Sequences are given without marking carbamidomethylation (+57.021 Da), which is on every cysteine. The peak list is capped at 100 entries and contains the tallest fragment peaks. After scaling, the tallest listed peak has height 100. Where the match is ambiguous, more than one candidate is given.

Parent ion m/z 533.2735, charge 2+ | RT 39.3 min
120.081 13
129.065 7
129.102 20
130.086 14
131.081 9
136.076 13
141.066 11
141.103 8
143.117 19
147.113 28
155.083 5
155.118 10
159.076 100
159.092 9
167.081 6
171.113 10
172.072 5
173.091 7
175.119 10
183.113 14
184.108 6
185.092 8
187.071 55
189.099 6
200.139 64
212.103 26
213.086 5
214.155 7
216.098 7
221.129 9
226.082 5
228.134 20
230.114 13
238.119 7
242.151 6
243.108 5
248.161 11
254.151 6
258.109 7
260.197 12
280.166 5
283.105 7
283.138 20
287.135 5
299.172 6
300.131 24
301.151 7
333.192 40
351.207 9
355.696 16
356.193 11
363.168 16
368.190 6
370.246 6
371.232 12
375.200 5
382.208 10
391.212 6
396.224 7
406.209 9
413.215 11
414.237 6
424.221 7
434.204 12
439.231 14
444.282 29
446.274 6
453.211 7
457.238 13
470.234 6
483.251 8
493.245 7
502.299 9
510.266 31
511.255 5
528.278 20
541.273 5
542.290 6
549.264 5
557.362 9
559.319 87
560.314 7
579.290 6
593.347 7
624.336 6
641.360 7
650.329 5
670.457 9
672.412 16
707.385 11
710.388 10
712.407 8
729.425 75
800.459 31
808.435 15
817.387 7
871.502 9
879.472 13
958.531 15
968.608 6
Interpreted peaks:
m/z 147.113: y(1)
m/z 333.192: y(2)
m/z 446.274: y(3)
m/z 593.347: y(4)
m/z 707.385: y(5)
m/z 808.435: y(6)
m/z 879.472: y(7)
m/z 187.071: b(2)
m/z 258.109: b(3)
m/z 129.102: y(1)-H2O
m/z 130.086: y(1)-NH3
m/z 159.076: a(2)
m/z 230.114: a(3)
m/z 287.135: int ATN
m/z 363.168: int TNF
m/z 375.200: int NFI
m/z 434.204: int ATNF
m/z 120.081: imm(F)
m/z 159.092: imm(W)
Top hit: DAATNFIWK, 0.99
Molecular formula: C50H72N12O14
Theoretical neutral mass: 1064.5291 Da
Precursor mass error: +3.1 ppm
Share of listed intensity explained: 28%

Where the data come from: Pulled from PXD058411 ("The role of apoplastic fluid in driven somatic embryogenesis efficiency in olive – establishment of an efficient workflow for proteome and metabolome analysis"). The sample derives from Olea europaea subsp. europaea. Recorded for this sample: strain: cultivar Galega vulgar, embryogenic line; material: conditioned culture medium (secretome). The protease here was trypsin. Note that the instrument was Orbitrap Exploris 240.